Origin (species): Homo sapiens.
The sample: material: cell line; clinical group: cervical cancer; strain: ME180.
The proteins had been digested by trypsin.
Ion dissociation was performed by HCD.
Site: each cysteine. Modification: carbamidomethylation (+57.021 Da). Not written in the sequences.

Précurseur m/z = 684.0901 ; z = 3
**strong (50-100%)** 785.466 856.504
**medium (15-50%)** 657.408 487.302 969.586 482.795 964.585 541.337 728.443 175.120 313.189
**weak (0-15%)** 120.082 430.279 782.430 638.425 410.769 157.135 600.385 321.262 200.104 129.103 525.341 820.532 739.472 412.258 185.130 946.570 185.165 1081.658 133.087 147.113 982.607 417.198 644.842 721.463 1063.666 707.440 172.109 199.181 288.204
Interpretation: QALVLLTVSGVLAGAGLGAALR
How sure: 99%
Calculated monoisotopic mass: 2049.2310 Da; Bond coverage: 16 of 21; Protein's organism: Homo sapiens; Observed mass: 2049.248 Da; Residues the ladder does not order: Q1-A2, V8-V11
Peaks accounted for: 157.135 -> int. AL-CO | 172.109 -> a2 | 175.120 -> y1 | 185.130 -> int. AL | 200.104 -> b2 | 288.204 -> y2 | 313.189 -> b3 | 412.258 -> b4 | 430.279 -> y4 | 487.302 -> y5 | 525.341 -> b5 | 600.385 -> y6 | 638.425 -> b6 | 657.408 -> y7 | 721.463 -> b7-H2O | 728.443 -> y8 | 739.472 -> b7 | 785.466 -> y9 | 820.532 -> b8-H2O | 856.504 -> y10 | 964.585 -> b10-H2O | 969.586 -> y11 | 1063.666 -> b11-H2O | 1081.658 -> b11